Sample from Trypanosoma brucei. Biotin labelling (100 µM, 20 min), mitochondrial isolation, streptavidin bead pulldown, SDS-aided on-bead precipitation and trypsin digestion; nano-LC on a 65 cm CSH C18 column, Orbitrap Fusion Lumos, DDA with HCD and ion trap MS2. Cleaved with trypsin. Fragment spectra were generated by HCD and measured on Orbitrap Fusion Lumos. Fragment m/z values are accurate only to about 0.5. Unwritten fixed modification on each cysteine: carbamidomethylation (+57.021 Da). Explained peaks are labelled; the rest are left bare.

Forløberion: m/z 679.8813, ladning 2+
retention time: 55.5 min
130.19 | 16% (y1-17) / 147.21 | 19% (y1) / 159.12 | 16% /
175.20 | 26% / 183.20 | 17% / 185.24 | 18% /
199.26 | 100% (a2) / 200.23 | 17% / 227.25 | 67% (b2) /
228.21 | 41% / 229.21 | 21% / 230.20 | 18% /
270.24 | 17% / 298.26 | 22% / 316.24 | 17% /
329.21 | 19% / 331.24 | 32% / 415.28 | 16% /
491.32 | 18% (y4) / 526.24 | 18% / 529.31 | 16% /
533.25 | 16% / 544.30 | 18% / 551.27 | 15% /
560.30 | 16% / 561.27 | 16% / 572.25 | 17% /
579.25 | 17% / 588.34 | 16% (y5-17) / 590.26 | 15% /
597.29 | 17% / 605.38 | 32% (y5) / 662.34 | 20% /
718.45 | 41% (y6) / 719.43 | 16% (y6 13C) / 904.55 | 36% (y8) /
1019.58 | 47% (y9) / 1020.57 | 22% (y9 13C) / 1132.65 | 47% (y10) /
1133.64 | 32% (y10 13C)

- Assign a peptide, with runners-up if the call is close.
  1. LLLDSVLNNETK: 0.99

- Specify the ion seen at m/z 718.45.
  It is y6 at m/z 718.45: the last 6 residues (LNNETK), charge 1+.

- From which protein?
  Large ribosomal subunit protein uL23m (Tb11.03.0260, Q387G3), residues 146 to 157.

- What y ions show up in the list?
  y1, y4, y5, y6, y8, y9 and y10.

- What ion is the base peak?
  The peak at m/z 199.26 comes from a2, that is, the first 2 residues (LL), charge 1+, minus CO.